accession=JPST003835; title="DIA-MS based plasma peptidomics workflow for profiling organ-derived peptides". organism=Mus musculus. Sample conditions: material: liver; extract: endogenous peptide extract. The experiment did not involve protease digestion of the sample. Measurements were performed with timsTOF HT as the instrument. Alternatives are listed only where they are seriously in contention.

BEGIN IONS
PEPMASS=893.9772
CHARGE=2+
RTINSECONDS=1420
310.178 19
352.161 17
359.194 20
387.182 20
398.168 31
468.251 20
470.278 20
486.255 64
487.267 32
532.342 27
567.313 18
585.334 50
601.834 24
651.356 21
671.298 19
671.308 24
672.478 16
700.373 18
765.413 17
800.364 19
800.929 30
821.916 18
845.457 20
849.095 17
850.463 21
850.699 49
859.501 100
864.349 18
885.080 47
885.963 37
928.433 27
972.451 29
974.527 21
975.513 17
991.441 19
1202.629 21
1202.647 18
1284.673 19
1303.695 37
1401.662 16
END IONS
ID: SVAEVVNNDPMVGSKLK
Chance of being right: 99%
Mods: none | Chemical formula: C76H131N21O26S | Monoisotopic mass: 1785.9295 Da | Error: +5.8 ppm | Explained intensity: 46% | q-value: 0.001 | Organism: Mus musculus | Residues whose order the peaks leave open: P10-V12, G13-K17
Fragment matches: 859.50 y8, 486.26 b5, 585.33 b6, 800.93 y15 2+, 928.43 b9, 532.34 y5, 850.46 y16 2+, 1202.63 y11, 974.53 y9, 651.36 y12 2+, 359.19 a4, 387.18 b4, 468.25 b5-H2O, 1284.67 y12-NH3, 567.31 b6-H2O, 765.41 y14 2+